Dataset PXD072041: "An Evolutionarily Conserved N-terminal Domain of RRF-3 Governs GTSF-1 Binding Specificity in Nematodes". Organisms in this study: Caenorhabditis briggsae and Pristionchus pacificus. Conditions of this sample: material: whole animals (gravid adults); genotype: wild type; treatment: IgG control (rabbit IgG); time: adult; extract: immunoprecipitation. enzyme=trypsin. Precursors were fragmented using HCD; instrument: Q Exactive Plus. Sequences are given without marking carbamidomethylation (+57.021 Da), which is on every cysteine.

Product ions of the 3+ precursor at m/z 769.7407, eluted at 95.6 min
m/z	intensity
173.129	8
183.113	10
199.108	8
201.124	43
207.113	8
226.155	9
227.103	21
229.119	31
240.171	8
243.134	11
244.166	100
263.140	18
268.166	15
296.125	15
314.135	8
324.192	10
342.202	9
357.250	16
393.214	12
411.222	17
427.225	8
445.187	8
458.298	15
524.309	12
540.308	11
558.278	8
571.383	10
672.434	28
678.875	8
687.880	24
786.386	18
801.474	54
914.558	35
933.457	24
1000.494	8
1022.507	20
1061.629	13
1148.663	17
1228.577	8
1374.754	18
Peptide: EVLSLEDFPESFIETITIPK
Reliability: 99%
Mods: none | Precursor error: +3.0 ppm | Backbone bonds with an ion: 13 of 19 | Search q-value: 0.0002 | Species: Pristionchus pacificus | Measured neutral mass: 2306.200 Da | Order not fixed by the main ion series: E1-V2, S4-D7, P9-E10, P19-K20
Fragment assignments: int. PE-CO at 199.11 | a2 at 201.12 | y2-H2O at 226.16 | int. PE at 227.10 | b2 at 229.12 | int. LE at 243.13 | y2 at 244.17 | int. PES-H2O at 296.13 | int. PES at 314.14 | b3-H2O at 324.19 | b3 at 342.20 | y3 at 357.25 | b4-H2O at 411.22 | y4 at 458.30 | b5-H2O at 524.31 | y5 at 571.38 | y6 at 672.43 | y12-H2O 2+ at 678.88 | y12 2+ at 687.88 | b7 at 786.39 | y7 at 801.47 | y8 at 914.56 | b8 at 933.46 | y9 at 1061.63 | y10 at 1148.66 | b11-H2O at 1228.58 | y12 at 1374.75